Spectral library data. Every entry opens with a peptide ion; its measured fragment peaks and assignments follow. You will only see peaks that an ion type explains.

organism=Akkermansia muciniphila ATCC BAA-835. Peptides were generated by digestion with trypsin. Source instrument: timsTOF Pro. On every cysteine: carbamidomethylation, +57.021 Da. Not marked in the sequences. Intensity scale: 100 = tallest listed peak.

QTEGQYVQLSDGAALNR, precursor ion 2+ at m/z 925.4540
289.162	2	y2
359.157	1	b3
402.243	2	y3
416.177	2	b4
473.277	2	y4
527.207	7	b5-NH3
544.231	3	b5
601.340	5	y6
679.302	1	a6
690.271	6	b6-NH3
707.296	5	b6
716.366	5	y7
789.338	3	b7-NH3
803.395	10	y8
806.363	4	b7
916.401	2	b8-H2O
916.479	5	y9
934.420	3	b8
1029.483	2	b9-H2O
1044.545	6	y10
1143.603	3	y11
1306.672	1	y12
1620.794	3	y15
1721.833	2	y16
1849.898	100	prec
Reliability: confident, 99%